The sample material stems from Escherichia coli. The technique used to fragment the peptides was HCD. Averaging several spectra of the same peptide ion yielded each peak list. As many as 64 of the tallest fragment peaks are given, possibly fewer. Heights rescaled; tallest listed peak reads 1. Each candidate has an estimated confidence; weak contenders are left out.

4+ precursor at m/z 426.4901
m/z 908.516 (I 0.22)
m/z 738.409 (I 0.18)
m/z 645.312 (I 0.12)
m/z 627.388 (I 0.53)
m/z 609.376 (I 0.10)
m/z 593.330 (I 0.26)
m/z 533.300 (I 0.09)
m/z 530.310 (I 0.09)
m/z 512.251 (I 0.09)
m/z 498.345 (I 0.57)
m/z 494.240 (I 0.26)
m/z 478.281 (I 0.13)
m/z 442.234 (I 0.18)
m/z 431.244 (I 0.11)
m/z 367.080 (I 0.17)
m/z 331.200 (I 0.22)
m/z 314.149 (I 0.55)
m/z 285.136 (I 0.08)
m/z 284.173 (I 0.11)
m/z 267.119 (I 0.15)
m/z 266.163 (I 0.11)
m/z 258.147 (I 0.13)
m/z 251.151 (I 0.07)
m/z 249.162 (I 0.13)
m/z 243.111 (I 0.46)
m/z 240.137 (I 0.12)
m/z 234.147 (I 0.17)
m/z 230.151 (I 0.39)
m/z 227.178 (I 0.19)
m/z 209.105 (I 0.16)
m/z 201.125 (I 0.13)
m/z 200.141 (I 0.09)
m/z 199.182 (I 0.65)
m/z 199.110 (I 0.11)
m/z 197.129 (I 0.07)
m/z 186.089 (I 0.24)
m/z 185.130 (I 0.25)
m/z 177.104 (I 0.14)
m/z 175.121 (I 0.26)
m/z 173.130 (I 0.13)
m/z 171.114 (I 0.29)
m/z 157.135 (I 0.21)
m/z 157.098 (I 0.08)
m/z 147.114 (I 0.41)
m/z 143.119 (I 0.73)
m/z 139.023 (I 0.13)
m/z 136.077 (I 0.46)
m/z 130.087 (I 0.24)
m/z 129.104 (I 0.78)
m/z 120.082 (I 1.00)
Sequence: [Carbamidomethyl]-AGGAPTLAVGIAHVFHK
Estimated confidence: confident, 99%
Molecular formula: C78H123N23O20
Matched intensity: 39%
Protein match: Pyruvate/proton symporter BtsT (btsT, P39396)
Protein positions: 463-479
Peak labels: 147.114 (y(1)) | 284.173 (y(2)) | 431.244 (y(3)) | 530.310 (y(4)) | 738.409 (y(6)) | 908.516 (y(8)) | 186.089 (b(2)) | 243.111 (b(3)) | 314.149 (b(4)) | 512.251 (b(6)) | 129.104 (y(1)-H2O) | 130.087 (y(1)-NH3) | 266.163 (y(2)-H2O) | 494.240 (b(6)-H2O) | 120.082 (imm. F)